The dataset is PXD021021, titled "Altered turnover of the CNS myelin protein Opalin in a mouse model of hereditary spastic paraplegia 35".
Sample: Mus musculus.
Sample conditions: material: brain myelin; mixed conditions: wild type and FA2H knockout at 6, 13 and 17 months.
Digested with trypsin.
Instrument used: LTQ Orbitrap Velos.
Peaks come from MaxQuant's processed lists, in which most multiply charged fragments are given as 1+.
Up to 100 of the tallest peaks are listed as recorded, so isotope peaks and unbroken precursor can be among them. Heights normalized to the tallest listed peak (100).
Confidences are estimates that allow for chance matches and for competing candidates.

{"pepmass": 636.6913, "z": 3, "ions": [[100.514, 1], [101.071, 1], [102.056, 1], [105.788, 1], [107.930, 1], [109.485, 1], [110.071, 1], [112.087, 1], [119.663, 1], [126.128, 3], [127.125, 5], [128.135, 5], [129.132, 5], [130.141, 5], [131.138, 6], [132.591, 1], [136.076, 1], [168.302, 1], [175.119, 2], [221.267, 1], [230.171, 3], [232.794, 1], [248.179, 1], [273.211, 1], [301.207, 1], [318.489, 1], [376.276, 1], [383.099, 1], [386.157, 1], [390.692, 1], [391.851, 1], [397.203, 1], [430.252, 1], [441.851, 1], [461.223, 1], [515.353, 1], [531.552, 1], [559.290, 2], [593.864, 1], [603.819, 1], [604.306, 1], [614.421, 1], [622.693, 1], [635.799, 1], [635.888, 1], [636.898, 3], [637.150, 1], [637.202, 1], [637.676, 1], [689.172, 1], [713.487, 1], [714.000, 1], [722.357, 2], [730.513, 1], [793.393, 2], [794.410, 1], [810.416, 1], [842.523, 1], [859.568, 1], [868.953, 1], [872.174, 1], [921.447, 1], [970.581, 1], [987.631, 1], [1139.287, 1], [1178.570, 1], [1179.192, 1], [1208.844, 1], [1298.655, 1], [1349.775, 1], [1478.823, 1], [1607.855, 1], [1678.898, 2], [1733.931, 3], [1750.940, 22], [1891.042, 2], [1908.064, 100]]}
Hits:
* [TMT6plex]-AEEYAQQEVVK[TMT6plex]R (very likely)
Calculated mass: 1907.0518 Da
Precursor mass error: +0.1 ppm
Intensity explained: 78%
Cleavages seen: 9 of 11
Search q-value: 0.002
Order taken from the database: V9-K11
Annotation: 175.119 = y1; 730.513 = y4; 859.568 = y5; 987.631 = y6; 593.864 = y8²⁺; 1349.775 = y9; 1478.823 = y10; 1607.855 = y11; 301.207 = b1; 430.252 = b2; 559.290 = b3; 722.357 = b4; 793.393 = b5; 921.447 = b6; 1178.570 = b8; 1733.931 = b11; 515.353 = y2-NH3; 614.421 = y3-NH3; 713.487 = y4-NH3; 842.523 = y5-NH3; 970.581 = y6-NH3; 273.211 = a1; 1908.064 = p; 101.071 = immonium Q; 102.056 = immonium E; 112.087 = immonium R-NH3; 136.076 = immonium Y; 230.171 = intact tag; 126.128 = tag reporter; 127.125 = tag reporter; 128.135 = tag reporter; 129.132 = tag reporter; 130.141 = tag reporter; 131.138 = tag reporter